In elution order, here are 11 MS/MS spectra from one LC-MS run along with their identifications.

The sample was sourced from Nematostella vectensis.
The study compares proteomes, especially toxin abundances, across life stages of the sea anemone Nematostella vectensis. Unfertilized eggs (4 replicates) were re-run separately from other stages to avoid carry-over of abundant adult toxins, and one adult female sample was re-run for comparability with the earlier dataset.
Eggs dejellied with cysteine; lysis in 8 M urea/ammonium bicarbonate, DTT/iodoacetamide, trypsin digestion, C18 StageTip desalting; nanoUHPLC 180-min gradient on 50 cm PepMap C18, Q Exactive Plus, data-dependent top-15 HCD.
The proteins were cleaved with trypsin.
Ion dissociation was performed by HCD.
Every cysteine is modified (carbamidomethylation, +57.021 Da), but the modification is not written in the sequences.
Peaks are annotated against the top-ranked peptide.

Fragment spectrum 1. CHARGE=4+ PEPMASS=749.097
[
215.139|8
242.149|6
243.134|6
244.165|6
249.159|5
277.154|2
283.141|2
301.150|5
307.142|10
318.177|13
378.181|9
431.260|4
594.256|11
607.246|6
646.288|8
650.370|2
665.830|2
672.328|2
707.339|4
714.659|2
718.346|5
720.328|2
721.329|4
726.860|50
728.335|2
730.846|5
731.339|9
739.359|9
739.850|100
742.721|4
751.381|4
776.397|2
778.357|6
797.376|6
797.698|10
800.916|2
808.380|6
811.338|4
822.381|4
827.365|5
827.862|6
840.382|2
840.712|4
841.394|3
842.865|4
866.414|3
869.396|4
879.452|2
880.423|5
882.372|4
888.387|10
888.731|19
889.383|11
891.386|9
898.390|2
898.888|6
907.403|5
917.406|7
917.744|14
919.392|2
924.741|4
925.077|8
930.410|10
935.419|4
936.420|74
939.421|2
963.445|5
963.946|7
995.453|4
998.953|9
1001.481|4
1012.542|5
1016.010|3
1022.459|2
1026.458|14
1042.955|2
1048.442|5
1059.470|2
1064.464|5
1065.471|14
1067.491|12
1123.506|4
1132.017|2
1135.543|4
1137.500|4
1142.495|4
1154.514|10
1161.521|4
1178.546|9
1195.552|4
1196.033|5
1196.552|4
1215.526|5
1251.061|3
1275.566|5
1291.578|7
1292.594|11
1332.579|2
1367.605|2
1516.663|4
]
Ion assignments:
307.142: y2+
378.181: y3+
594.256: y5+
707.339: y6+
808.380: y7+
939.421: y8+
1026.458: y9+
1154.514: y10+
1291.578: y11+
646.288: y11++
778.357: y13++
842.865: y14++
963.445: y16++
998.953: y17++
1067.491: y18++
1195.552: y21++
797.376: y21+++
840.382: y22+++
869.396: y23+++
888.387: y24+++
917.406: y25+++
936.420: y26+++
242.149: b3+
995.453: b11+
1137.500: y10-NH3+
898.390: y15-NH3++
1251.061: y22-H2O++
840.712: y22+++ 13C
898.888: y15-NH3++ 13C
917.744: y25+++ 13C
963.946: y16++ 13C
Candidate sequences:
- AIGSGSEGAQHALQETYHQSMTLSEACK isolated at M+2 - 99%

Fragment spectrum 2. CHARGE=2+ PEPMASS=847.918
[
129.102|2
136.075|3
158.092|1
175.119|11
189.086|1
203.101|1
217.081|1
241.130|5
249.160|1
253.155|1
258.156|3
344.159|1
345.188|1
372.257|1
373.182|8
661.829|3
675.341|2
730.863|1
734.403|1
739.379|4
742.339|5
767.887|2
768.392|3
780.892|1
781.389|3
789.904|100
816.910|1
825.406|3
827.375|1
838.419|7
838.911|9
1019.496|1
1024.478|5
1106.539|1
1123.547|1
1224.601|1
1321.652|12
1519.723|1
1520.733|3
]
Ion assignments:
175.119: y1+
675.341: y6+
1024.478: y8+
1123.547: y9+
1224.601: y10+
1321.652: y11+
739.379: y12++
789.904: y13++
217.081: b2+
373.182: b3+
1019.496: b8+
1106.539: b9+
1519.723: b13+
158.092: y1-NH3+
344.159: y3-NH3+
730.863: y12-NH3++
780.892: y13-H2O++
781.389: y13-NH3++
189.086: a2+
345.188: a3+
838.911: precursor-NH3++
258.156: TR internal
136.075: immonium Y
1520.733: b13+ 13C
Candidate sequences:
- DTRPTVWYSLNGER isolated at M+1 - 99%

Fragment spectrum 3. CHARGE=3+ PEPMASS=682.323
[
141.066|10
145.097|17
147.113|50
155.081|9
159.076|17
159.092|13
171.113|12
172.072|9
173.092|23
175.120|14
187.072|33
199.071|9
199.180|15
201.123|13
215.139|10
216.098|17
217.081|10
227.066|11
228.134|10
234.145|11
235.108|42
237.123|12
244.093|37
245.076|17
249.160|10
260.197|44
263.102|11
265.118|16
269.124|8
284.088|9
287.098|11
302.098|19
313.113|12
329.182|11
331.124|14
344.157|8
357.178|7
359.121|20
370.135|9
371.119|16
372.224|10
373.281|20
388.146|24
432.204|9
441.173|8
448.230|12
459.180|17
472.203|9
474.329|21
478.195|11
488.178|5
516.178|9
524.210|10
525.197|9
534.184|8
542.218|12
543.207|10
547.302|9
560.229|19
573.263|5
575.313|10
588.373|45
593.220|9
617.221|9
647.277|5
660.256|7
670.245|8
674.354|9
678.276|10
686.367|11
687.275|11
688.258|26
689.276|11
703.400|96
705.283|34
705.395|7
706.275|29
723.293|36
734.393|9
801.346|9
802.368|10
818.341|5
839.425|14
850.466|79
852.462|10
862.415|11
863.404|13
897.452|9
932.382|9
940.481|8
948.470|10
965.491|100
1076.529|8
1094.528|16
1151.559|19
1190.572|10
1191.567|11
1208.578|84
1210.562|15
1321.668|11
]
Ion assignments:
147.113: y1+
260.197: y2+
373.281: y3+
474.329: y4+
588.373: y5+
703.400: y6+
850.466: y7+
965.491: y8+
1094.528: y9+
1151.559: y10+
1208.578: y11+
1321.668: y12+
173.092: b2+
344.157: b4+
459.180: b5+
560.229: b6+
723.293: b7+
686.367: y6-NH3+
948.470: y8-NH3+
1076.529: y9-H2O+
1190.572: y11-H2O+
155.081: b2-H2O+
269.124: b3-H2O+
441.173: b5-H2O+
542.218: b6-H2O+
543.207: b6-NH3+
705.283: b7-H2O+
706.275: b7-NH3+
145.097: a2+
159.076: GE-CO internal
171.113: LG internal
172.072: NG internal
187.072: GE internal
199.071: DT-H2O internal
215.139: TL internal
216.098: TN internal
217.081: DT internal
227.066: ED-H2O internal
228.134: LGG internal
235.108: DF-CO internal
237.123: TY-CO internal
244.093: GGE internal
245.076: ED internal
263.102: DF internal
265.118: TY internal
284.088: GED-H2O internal
287.098: NGD internal
302.098: GED internal
313.113: DNT-H2O internal
329.182: NTL internal
331.124: DNT internal
357.178: LGGE internal
359.121: GGED internal
388.146: TNGD internal
478.195: FDNT internal
1191.567: y11-H2O+ 13C
Candidate sequences:
- ATNGDTYLGGEDFDNTLLK isolated at M+1 - 99%

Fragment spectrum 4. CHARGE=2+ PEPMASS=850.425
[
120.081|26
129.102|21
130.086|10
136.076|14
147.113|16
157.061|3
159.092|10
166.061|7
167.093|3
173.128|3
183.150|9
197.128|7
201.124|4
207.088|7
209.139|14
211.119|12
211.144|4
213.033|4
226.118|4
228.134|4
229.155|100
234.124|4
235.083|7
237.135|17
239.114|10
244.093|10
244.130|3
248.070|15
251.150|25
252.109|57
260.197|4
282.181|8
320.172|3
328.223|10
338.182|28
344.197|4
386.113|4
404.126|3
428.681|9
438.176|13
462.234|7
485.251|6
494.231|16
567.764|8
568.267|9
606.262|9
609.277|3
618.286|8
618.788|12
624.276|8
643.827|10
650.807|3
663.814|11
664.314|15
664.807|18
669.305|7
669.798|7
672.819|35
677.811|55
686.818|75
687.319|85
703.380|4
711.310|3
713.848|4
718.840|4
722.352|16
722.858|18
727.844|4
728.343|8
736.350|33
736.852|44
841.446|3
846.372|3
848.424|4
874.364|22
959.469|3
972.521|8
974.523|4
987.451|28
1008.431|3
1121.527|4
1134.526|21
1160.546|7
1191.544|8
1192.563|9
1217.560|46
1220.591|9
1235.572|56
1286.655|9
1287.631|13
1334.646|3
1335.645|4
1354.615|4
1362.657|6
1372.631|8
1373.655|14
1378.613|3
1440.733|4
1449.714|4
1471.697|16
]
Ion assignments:
229.155: y2+
328.223: y3+
252.109: b2+
438.176: b4+
624.276: b6+
711.310: b7+
874.364: b8+
987.451: b9+
494.231: b9++
1134.526: b10+
567.764: b10++
1235.572: b11+
618.286: b11++
1372.631: b12+
686.818: b12++
1471.697: b13+
736.350: b13++
211.144: y2-H2O+
235.083: b2-NH3+
606.262: b6-H2O+
428.681: b8-H2O++
1217.560: b11-H2O+
609.277: b11-H2O++
1354.615: b12-H2O+
677.811: b12-H2O++
727.844: b13-NH3++
846.372: a8+
197.128: VP internal
209.139: HV-CO internal
211.119: TH-CO internal
237.135: HV internal
239.114: TH internal
320.172: THV-H2O internal
338.182: THV internal
485.251: FTHV internal
120.081: immonium F
136.076: immonium Y
568.267: b10++ 13C
618.788: b11++ 13C
687.319: b12++ 13C
736.852: b13++ 13C
Candidate sequences:
- HNGESVSYLFTHVPL - 99%

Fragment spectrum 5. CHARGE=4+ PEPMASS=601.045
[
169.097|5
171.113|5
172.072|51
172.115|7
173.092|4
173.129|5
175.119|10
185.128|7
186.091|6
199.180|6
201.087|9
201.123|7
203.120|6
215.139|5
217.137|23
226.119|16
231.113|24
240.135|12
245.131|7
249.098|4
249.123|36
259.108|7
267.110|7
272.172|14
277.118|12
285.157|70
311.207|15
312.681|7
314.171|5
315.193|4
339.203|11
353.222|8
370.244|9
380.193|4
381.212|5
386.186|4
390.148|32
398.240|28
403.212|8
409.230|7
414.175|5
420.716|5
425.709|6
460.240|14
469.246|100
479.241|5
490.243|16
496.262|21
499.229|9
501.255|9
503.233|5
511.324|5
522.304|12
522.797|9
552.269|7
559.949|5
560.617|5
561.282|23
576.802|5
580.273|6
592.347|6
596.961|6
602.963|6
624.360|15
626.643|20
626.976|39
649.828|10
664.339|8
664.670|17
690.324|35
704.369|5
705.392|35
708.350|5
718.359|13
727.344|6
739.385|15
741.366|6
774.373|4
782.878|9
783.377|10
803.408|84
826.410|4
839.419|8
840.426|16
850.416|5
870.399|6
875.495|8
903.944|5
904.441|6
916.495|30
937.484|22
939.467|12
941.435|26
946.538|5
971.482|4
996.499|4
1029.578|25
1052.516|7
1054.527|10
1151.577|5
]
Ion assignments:
175.119: y1+
272.172: y2+
409.230: y3+
496.262: y4+
624.360: y5+
312.681: y5++
739.385: y6+
840.426: y7+
420.716: y7++
937.484: y8+
469.246: y8++
1052.516: y9+
1151.577: y10+
649.828: y11++
718.359: y12++
479.241: y12+++
782.878: y13++
839.419: y14++
559.949: y14+++
903.944: y15++
602.963: y15+++
939.467: y16++
626.643: y16+++
664.339: y17+++
277.118: b2+
460.240: y8-H2O++
774.373: y13-NH3++
259.108: b2-H2O+
390.148: b3-H2O+
503.233: b4-H2O+
249.123: a2+
314.171: LAE internal
380.193: IEH internal
414.175: EHF internal
499.229: HFVD internal
626.976: y16+++ 13C
664.670: y17+++ 13C
783.377: y13++ 13C
904.441: y15++ 13C
Candidate sequences:
- EFMLAEIEHFVDPTDKSHPR isolated at M+3 - 99%

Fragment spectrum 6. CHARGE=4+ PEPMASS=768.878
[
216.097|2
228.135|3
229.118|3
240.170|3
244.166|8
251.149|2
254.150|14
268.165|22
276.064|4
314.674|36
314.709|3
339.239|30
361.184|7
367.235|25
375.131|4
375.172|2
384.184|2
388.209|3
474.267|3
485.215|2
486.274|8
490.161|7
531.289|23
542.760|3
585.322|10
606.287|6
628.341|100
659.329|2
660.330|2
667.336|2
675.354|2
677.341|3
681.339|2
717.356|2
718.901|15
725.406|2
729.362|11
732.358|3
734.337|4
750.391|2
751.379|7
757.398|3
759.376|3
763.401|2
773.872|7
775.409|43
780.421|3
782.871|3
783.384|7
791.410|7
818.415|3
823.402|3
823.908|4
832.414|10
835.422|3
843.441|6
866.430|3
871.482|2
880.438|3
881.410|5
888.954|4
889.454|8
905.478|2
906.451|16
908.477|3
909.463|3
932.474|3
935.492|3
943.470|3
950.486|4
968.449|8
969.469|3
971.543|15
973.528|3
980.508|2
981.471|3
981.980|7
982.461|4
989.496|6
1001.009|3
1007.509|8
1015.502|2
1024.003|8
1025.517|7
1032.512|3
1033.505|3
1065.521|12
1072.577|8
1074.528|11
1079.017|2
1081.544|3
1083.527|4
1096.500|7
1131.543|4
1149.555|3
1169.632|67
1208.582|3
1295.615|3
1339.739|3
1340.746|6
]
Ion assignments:
361.184: y3+
474.267: y4+
531.289: y5+
628.341: y6+
314.674: y6++
775.409: y7+
388.209: y7++
906.451: y8+
1007.509: y9+
1208.582: y12+
1295.615: y13+
276.064: b2+
375.131: b3+
490.161: b4+
732.358: b12++
782.871: b13++
832.414: b14++
888.954: b15++
932.474: b16++
989.496: b18++
1083.527: b20++
757.398: y7-H2O+
773.872: b13-H2O++
823.402: b14-H2O++
823.908: b14-NH3++
880.438: b15-NH3++
1024.003: b19-H2O++
1074.528: b20-H2O++
216.097: NT internal
229.118: DI internal
268.165: PGI internal
889.454: b15++ 13C
Candidate sequences:
- CDVDIRKDLYANTVLSGGSTMFPGIADR isolated at M+1 - 99%

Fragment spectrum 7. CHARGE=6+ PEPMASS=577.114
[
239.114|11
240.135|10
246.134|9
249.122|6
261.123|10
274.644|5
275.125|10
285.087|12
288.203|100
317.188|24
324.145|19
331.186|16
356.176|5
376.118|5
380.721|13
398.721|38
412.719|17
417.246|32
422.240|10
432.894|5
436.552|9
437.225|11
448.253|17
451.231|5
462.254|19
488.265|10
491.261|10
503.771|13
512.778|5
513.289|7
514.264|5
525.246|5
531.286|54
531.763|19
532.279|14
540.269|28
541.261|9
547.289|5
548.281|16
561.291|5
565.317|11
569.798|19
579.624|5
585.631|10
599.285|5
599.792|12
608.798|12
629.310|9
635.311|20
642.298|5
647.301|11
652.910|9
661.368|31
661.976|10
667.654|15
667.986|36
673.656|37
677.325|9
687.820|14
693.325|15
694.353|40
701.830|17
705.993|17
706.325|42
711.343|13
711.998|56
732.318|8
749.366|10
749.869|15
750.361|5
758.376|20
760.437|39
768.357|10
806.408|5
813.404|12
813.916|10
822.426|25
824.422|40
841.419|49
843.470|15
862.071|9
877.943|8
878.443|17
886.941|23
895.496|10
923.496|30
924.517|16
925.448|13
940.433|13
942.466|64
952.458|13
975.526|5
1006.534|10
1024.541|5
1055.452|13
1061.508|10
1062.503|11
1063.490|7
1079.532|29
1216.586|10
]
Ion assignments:
288.203: y2+
417.246: y3+
531.286: y4+
694.353: y5+
841.419: y6+
942.466: y7+
1079.532: y8+
540.269: y8++
1216.586: y9+
608.798: y9++
701.830: y10++
758.376: y11++
822.426: y12++
886.941: y13++
952.458: y14++
635.311: y14+++
673.656: y15+++
711.998: y16+++
261.123: b2+
711.343: b6+
356.176: b6++
824.422: b7+
412.719: b7++
923.496: b8+
462.254: b8++
1024.541: b9+
512.778: b9++
569.798: b10++
514.264: y4-NH3+
677.325: y5-NH3+
925.448: y7-NH3+
1061.508: y8-H2O+
1062.503: y8-NH3+
599.792: y9-H2O++
749.366: y11-H2O++
749.869: y11-NH3++
813.916: y12-NH3++
877.943: y13-H2O++
878.443: y13-NH3++
693.325: b6-H2O+
806.408: b7-H2O+
1006.534: b9-H2O+
503.771: b9-H2O++
561.291: b10-NH3++
239.114: HT internal
249.122: TF internal
275.125: HH internal
324.145: WH internal
376.118: DME internal
451.231: IE[+14.0157]HG internal
491.261: PIE[+14.0157]H internal
548.281: PIE[+14.0157]HG internal
661.368: PIE[+14.0157]HGI internal
Candidate sequences:
- YPIE[+14.0157]HGIVTNWDDMEKIWHHTFYNELR - 85%

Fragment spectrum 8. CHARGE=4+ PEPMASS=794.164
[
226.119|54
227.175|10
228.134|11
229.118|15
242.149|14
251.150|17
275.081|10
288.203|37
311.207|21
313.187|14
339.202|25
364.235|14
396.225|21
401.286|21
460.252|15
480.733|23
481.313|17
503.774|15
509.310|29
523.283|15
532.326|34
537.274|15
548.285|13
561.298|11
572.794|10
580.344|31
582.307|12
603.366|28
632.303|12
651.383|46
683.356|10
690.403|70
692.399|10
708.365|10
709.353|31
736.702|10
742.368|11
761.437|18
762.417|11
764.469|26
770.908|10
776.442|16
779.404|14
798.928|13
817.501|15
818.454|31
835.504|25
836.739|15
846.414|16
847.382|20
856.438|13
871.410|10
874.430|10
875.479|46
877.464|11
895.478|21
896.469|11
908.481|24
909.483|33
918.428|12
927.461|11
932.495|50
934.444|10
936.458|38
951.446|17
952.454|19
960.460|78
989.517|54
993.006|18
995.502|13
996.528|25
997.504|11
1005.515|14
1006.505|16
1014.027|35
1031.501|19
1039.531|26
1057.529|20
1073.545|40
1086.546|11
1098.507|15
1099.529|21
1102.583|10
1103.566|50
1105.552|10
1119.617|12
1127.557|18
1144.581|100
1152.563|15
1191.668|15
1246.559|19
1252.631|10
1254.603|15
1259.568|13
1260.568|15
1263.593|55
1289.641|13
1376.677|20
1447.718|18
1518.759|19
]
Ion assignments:
288.203: y2+
401.286: y3+
532.326: y4+
603.366: y5+
690.403: y6+
761.437: y7+
818.454: y8+
875.479: y9+
932.495: y10+
989.517: y11+
1103.566: y12+
1263.593: y13+
632.303: y13++
1376.677: y14+
1447.718: y15+
1518.759: y16+
1014.027: y22++
227.175: b2+
582.307: b5+
683.356: b6+
846.414: b7+
960.460: b8+
480.733: b8++
1073.545: b9+
537.274: b9++
1144.581: b10+
572.794: b10++
1086.546: y12-NH3+
1246.559: y13-NH3+
1005.515: y22-NH3++
1127.557: b10-NH3+
226.119: APG internal
228.134: NL internal
242.149: GAL internal
275.081: CN internal
313.187: GLAA internal
339.202: LAPG internal
396.225: NLAP internal
509.310: PGALGL internal
Candidate sequences:
- LISHMTYNLAPGALGLAAICNGGGGASAMILR isolated at M+3 - 99%

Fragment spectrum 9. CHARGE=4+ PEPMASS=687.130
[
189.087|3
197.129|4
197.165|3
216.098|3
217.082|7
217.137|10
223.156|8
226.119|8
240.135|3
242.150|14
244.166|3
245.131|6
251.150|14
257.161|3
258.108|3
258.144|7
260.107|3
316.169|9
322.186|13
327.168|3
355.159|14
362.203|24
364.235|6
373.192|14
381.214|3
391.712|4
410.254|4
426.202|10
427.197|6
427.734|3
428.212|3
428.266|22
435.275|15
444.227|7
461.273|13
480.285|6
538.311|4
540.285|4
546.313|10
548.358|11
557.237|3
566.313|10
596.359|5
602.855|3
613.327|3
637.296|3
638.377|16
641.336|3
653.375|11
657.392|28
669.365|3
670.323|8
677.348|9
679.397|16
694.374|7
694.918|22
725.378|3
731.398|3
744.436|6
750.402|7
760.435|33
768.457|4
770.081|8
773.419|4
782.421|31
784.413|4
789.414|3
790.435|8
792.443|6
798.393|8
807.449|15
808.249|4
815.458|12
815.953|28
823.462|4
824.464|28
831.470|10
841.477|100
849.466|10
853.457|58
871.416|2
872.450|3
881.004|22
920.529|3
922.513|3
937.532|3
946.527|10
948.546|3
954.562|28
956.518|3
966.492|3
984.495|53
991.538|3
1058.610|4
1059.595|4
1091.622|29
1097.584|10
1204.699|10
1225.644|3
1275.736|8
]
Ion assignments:
362.203: y3+
461.273: y4+
657.392: y6+
744.436: y7+
841.477: y8+
954.562: y9+
1091.622: y10+
546.313: y10++
1204.699: y11+
602.855: y11++
1275.736: y12+
638.377: y12++
694.918: y13++
760.435: y14++
824.464: y15++
881.004: y16++
946.527: y17++
428.266: b3+
596.359: b5+
653.375: b6+
782.421: b7+
391.712: b7++
853.457: b8+
984.495: b9+
1097.584: b10+
1225.644: b11+
613.327: b11++
257.161: y2-H2O+
258.144: y2-NH3+
823.462: y8-H2O+
937.532: y9-NH3+
815.458: y15-H2O++
815.953: y15-NH3++
410.254: b3-H2O+
966.492: b9-H2O+
540.285: b10-H2O++
670.323: b12-NH3++
197.129: PV internal
216.098: SQ internal
217.137: ML-CO internal
223.156: IH-CO internal
226.119: PAG internal
242.150: LQ internal
245.131: ML internal
251.150: IH internal
258.108: AGE internal
260.107: QM internal
316.169: AML internal
322.186: AIH internal
355.159: PAGE internal
364.235: IHL internal
373.192: MLQ internal
381.214: PSPV internal
444.227: AMLQ internal
557.237: PAGEAM internal
Candidate sequences:
- KWLPAGEAMLQMIAIHLPSPVVSQK isolated at M+1 - 99%

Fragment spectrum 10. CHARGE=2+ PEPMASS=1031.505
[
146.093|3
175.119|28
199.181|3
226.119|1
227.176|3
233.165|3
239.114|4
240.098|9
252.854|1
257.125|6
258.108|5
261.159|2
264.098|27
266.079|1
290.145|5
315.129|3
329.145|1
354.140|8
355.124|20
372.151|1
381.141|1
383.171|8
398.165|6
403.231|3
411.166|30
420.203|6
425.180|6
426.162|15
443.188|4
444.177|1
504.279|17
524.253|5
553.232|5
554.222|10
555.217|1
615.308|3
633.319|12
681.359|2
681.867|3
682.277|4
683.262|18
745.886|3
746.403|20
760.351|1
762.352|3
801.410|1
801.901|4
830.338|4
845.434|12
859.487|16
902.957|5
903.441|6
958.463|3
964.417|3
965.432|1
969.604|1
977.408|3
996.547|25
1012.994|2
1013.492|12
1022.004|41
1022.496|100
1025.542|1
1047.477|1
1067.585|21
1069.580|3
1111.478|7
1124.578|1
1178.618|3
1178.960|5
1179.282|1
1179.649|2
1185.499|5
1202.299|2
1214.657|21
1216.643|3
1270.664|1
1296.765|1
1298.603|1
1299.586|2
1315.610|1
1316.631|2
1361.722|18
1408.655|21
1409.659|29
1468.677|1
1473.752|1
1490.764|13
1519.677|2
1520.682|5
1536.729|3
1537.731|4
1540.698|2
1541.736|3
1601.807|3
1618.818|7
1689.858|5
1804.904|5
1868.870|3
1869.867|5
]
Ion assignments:
175.119: y1+
290.145: y2+
403.231: y3+
504.279: y4+
633.319: y5+
746.403: y6+
859.487: y7+
996.547: y8+
1067.585: y9+
1214.657: y10+
1361.722: y11+
681.359: y11++
1490.764: y12+
745.886: y12++
1618.818: y13+
1689.858: y14+
845.434: y14++
1804.904: y15+
902.957: y15++
257.125: b2+
372.151: b3+
443.188: b4+
1315.610: b11+
615.308: y5-H2O+
1473.752: y12-NH3+
1601.807: y13-NH3+
801.410: y13-NH3++
958.463: y16-NH3++
239.114: b2-H2O+
240.098: b2-NH3+
354.140: b3-H2O+
355.124: b3-NH3+
425.180: b4-H2O+
426.162: b4-NH3+
553.232: b5-H2O+
554.222: b5-NH3+
682.277: b6-H2O+
683.262: b6-NH3+
830.338: b7-NH3+
977.408: b8-NH3+
1185.499: b10-NH3+
1540.698: b13-NH3+
1868.870: b16-H2O+
1869.867: b16-NH3+
1022.004: precursor-H2O++
1022.496: precursor-NH3++
199.181: LL-CO internal
227.176: LL internal
258.108: QE internal
315.129: QDA internal
329.145: AQE internal
681.867: y11++ 13C
Candidate sequences:
- QQDAQEFFAHLLETIDR isolated at M+1 - 99%

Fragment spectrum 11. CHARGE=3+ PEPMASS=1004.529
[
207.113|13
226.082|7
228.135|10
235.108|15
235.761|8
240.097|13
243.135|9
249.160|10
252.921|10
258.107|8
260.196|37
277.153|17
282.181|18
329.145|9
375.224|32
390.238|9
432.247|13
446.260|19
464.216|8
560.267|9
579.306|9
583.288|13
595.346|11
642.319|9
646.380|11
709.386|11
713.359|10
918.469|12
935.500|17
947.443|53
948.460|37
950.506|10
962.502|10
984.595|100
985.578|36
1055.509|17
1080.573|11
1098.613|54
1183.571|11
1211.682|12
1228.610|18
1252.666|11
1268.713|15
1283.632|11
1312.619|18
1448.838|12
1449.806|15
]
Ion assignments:
260.196: y2+
375.224: y3+
446.260: y4+
646.380: y6+
1098.613: y10+
1211.682: y11+
1268.713: y12+
235.108: b2+
947.443: b9+
1228.610: b12+
207.113: a2+
258.107: ADA internal
282.181: PLA internal
595.346: PLALAE internal
Candidate sequences:
- AYADALDNIPLALAENSGLNPIQTVADIK isolated at M+1 - 85%